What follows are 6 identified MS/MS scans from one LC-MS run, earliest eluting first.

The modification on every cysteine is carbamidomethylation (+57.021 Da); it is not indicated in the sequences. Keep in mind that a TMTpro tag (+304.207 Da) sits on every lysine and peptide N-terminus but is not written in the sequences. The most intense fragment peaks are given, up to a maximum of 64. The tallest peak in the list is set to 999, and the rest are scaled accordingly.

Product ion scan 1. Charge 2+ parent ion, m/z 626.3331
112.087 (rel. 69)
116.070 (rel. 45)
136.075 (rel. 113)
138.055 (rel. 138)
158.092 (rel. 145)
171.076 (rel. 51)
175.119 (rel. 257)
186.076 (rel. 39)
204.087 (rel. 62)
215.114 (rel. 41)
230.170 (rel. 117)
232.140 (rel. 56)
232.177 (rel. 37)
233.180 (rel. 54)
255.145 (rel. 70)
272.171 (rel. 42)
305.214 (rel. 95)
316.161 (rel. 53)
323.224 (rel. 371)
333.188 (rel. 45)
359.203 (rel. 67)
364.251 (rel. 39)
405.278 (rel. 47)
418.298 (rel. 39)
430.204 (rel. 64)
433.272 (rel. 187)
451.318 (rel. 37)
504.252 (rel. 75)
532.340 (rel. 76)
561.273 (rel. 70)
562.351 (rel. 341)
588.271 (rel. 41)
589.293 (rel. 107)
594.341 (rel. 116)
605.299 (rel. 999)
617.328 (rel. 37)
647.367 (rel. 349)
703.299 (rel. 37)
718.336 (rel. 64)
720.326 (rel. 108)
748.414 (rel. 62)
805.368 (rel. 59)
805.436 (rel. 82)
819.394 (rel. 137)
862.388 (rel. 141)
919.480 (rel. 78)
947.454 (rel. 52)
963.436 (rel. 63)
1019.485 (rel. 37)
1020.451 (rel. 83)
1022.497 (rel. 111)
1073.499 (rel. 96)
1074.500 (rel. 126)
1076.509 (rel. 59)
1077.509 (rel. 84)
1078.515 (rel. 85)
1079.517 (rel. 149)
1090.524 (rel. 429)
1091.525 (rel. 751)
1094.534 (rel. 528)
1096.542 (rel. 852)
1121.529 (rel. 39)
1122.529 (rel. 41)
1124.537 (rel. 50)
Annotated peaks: 175.119 [y1+ +R], 232.140 [y2+ +G], 333.188 [y3+ +T], 504.252 [y5+ +GN], 605.299 [y6+ +T], 720.326 [y7+ +D], 819.394 [y8+ +V], 433.272 [b1+ +Q], 532.340 [b2+ +V], 647.367 [b3+ +D], 748.414 [b4+ +T], 805.436 [b5+ +G], 919.480 [b6+ +N], 158.092 [y1-NH3+], 215.114 [y2-NH3+], 316.161 [y3-NH3+], 430.204 [y4-NH3+], 588.271 [y6-NH3+], 703.299 [y7-NH3+], 405.278 [a1+], 617.328 [prec-H2O++], 112.087 [imm R-NH3], 305.214 [cleaved tag]
Sequence: QVDTGNTGR [99%]
Molecular formula: C44[13C]7H87N15[15N]2O19 | Organism: Homo sapiens | Observed mass: 1250.652 Da

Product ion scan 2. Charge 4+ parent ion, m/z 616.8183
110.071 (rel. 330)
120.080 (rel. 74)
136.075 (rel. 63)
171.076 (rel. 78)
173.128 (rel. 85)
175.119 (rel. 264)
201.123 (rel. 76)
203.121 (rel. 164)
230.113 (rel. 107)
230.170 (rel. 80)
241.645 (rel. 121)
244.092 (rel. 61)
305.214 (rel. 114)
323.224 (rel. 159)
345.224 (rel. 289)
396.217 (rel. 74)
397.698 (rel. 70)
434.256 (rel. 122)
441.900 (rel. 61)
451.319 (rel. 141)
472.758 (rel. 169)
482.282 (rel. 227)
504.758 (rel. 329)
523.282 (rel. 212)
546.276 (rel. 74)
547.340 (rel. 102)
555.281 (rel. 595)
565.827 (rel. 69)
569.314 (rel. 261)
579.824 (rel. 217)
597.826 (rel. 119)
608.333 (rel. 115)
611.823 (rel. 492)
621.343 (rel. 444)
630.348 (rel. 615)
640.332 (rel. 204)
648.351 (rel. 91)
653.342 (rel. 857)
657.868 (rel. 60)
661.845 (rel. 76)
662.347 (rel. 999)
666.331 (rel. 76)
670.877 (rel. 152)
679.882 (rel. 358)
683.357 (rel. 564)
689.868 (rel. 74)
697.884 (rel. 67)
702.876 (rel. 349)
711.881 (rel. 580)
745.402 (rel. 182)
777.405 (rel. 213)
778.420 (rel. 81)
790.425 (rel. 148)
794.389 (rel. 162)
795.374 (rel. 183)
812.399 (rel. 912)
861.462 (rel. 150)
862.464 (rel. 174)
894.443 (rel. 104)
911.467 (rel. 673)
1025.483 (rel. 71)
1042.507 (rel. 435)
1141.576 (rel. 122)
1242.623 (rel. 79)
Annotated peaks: 175.119 [y1+ +R], 345.224 [y3+ +GL], 482.282 [y4+ +H], 241.645 [y4++], 569.314 [y5+ +S], 683.357 [y6+ +N], 812.399 [y7+ +E], 911.467 [y8+ +V], 1042.507 [y9+ +M], 1141.576 [y10+ +V], 1242.623 [y11+ +T], 504.758 [b6++], 555.281 [b7++ +T], 611.823 [b8++ +I], 662.347 [b9++ +T], 711.881 [b10++ +V], 777.405 [b11++ +M], 666.331 [y6-NH3+], 794.389 [y7-H2O+], 795.374 [y7-NH3+], 397.698 [y7-H2O++], 894.443 [y8-NH3+], 1025.483 [y9-NH3+], 546.276 [b7-H2O++], 653.342 [b9-H2O++], 702.876 [b10-H2O++], 173.128 [internal TV-CO], 201.123 [internal TV], 244.092 [internal EN], 110.071 [imm H], 305.214 [cleaved tag]
Sequence: M[+15.9949]RPSTDTITVMVENSHGLR [99%]
Molecular formula: C96[13C]7H175N29[15N]2O34S2 | Observed mass: 2463.244 Da

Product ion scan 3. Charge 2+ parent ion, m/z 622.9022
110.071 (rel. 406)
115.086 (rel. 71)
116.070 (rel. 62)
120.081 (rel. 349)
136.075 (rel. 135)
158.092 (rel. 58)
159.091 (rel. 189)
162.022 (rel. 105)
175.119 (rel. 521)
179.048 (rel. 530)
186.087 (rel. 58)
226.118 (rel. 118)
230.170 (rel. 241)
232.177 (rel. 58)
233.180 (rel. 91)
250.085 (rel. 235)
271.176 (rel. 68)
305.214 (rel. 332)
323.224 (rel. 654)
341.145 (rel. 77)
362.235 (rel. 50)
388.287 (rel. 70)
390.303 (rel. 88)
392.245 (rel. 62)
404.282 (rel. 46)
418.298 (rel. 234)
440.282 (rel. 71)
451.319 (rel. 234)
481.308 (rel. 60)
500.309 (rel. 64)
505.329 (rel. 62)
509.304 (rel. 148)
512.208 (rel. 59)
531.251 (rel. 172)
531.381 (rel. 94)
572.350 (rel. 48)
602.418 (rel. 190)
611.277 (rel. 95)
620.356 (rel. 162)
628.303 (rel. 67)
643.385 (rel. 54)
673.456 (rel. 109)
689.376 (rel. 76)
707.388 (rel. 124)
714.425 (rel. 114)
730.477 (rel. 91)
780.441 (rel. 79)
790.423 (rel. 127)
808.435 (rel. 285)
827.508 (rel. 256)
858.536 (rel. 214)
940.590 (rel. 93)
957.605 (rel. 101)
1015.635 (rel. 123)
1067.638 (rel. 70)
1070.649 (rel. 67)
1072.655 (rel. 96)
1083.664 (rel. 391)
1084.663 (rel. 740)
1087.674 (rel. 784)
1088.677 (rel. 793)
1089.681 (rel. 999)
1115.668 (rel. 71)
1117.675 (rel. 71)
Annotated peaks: 175.119 [y1+ +R], 572.350 [y5+], 643.385 [y6+ +A], 714.425 [y7+ +A], 827.508 [y8+ +L], 418.298 [b1+ +L], 531.381 [b2+ +L], 602.418 [b3+ +A], 673.456 [b4+ +A], 730.477 [b5+ +G], 858.536 [b6+ +Q], 957.605 [b7+ +V], 158.092 [y1-NH3+], 271.176 [y2-NH3+], 390.303 [a1+], 305.214 [cleaved tag]
Sequence: LLAAGQVIR [99%]
Molecular formula: C50[13C]7H102N14[15N]2O14 | Organism: Homo sapiens | Observed mass: 1243.790 Da

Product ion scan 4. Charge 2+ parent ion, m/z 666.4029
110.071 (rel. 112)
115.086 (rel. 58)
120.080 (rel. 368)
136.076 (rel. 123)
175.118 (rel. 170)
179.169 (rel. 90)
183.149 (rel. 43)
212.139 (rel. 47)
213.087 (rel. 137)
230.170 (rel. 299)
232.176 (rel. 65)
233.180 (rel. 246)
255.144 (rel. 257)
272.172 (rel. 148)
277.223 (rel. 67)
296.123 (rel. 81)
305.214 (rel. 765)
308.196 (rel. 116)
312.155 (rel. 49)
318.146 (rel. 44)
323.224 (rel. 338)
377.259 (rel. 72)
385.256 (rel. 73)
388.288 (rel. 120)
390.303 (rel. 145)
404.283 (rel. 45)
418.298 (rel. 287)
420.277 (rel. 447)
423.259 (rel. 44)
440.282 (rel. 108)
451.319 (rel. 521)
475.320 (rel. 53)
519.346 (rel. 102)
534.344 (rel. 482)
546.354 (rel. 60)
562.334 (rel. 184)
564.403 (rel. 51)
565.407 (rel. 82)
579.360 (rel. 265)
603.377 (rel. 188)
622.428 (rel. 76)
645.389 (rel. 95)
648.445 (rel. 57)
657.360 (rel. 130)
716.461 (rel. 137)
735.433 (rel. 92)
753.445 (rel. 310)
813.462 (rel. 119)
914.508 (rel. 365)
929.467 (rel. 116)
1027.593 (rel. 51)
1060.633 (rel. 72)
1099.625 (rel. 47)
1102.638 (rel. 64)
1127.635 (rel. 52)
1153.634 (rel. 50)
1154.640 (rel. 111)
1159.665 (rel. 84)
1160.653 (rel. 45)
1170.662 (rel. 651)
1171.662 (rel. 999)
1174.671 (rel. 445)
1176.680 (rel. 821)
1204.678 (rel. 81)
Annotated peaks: 175.118 [y1+ +R], 272.172 [y2+ +P], 385.256 [y3+ +L], 579.360 [y5+ +PP], 813.462 [y7+ +FS], 914.508 [y8+ +T], 418.298 [b1+ +I], 519.346 [b2+ +T], 753.445 [b4+ +FS], 1060.633 [b7+ +PPL], 255.144 [y2-NH3+], 562.334 [y5-NH3+], 735.433 [b4-H2O+], 390.303 [a1+], 308.196 [internal PPL], 120.080 [imm F], 305.214 [cleaved tag]
Sequence: ITFSPPLPR [99%]
Molecular formula: C57[13C]7H103N13[15N]2O15 | Organism: Homo sapiens | Observed mass: 1330.791 Da

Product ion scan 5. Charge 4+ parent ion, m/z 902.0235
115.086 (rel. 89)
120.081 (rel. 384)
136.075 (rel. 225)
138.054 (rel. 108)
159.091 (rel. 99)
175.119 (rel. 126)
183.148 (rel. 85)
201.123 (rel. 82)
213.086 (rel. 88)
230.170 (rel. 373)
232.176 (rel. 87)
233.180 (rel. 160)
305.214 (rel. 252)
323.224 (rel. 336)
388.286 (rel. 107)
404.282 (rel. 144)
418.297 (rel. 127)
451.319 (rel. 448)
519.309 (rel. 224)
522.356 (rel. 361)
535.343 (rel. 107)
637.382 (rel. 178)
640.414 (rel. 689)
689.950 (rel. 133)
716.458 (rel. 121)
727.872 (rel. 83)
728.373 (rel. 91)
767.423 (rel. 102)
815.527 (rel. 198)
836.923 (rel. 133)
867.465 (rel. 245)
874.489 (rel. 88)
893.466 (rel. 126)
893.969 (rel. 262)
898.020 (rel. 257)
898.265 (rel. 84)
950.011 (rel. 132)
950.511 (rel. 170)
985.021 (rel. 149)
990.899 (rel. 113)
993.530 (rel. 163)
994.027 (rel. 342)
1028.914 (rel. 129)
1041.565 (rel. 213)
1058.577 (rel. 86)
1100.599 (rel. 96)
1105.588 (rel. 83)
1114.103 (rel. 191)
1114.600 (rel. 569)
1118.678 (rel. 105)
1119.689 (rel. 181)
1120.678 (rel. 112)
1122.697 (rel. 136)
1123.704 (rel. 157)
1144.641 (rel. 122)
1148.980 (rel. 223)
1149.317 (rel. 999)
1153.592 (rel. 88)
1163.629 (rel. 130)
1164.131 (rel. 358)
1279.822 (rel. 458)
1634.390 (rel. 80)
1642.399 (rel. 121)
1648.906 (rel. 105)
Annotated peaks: 451.319 [y1+ +K], 522.356 [y2+ +A], 637.382 [y3+ +D], 535.343 [y4++ +K], 1279.822 [y6+ +PL], 640.414 [y6++], 689.950 [y7++ +V], 404.282 [b1+ +V], 519.309 [b2+ +D], 767.423 [b4+ +FT], 727.872 [b10++], 836.923 [b12++ +FA], 893.466 [b13++ +L], 950.011 [b14++ +L], 993.530 [b15++ +S], 1114.103 [b17++ +LQ], 1163.629 [b18++ +V], 985.021 [b15-NH3++], 1041.565 [b16-NH3++], 1105.588 [b17-NH3++], 120.081 [imm F], 305.214 [cleaved tag], 728.373 [b10++ 13C], 893.969 [b13++ 13C], 950.511 [b14++ 13C], 994.027 [b15++ 13C]
Sequence: VDFTLSSERDFALLSLQVPLKDAK [99%]
Molecular formula: C146[13C]21H273N33[15N]6O47 | Observed mass: 3604.065 Da

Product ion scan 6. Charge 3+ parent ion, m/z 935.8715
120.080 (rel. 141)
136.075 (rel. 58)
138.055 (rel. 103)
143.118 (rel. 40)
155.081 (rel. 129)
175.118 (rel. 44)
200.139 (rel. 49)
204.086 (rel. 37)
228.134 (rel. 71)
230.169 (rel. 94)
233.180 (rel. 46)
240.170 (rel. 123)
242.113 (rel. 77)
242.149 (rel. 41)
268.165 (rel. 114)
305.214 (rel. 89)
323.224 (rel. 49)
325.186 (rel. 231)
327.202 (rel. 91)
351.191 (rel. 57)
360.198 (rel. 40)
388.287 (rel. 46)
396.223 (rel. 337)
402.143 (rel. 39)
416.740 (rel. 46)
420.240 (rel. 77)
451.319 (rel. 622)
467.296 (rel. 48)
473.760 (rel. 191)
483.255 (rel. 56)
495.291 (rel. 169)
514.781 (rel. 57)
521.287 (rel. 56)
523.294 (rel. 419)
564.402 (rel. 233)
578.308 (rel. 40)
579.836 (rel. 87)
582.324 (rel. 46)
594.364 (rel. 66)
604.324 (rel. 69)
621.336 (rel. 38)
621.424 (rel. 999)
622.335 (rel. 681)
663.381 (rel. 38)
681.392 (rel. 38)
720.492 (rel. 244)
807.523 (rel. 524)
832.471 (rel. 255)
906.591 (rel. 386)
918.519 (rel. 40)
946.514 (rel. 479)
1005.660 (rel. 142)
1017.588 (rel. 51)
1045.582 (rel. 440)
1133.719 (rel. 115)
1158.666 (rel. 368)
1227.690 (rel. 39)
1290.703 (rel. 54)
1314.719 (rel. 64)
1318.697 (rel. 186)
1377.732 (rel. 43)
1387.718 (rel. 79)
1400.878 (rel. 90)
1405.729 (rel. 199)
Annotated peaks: 451.319 [y1+ +K], 564.402 [y2+ +I], 621.424 [y3+ +G], 720.492 [y4+ +V], 807.523 [y5+ +S], 906.591 [y6+ +V], 1005.660 [y7+ +V], 1133.719 [y8+ +Q], 1400.878 [y11+ +PGI], 420.240 [b1+ +D], 521.287 [b2+ +T], 622.335 [b3+ +T], 832.471 [b5+ +PL], 946.514 [b6+ +N], 1045.582 [b7+ +V], 1158.666 [b8+ +L], 1318.697 [b9+ +C], 1405.729 [b10+ +S], 604.324 [b3-H2O+], 1387.718 [b10-H2O+], 918.519 [a6+], 1017.588 [a7+], 1290.703 [a9+], 1377.732 [a10+], 155.081 [internal PG], 200.139 [internal LN-CO], 228.134 [internal LN], 242.113 [internal SPG], 242.149 [internal IQ], 268.165 [internal PGI], 325.186 [internal PLN], 327.202 [internal LNV], 396.223 [internal PGIQ], 402.143 [internal CSPG], 495.291 [internal PGIQV], 305.214 [cleaved tag]
Sequence: DTTPLNVLCSPGIQVVSVGIK [99%]
Molecular formula: C112[13C]14H215N27[15N]4O37S | Organism: Homo sapiens | Observed mass: 2804.593 Da

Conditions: This one is from Homo sapiens. The proteins underwent trypsin digestion. Recorded with HCD fragmentation (instrument: Orbitrap Exploris 480).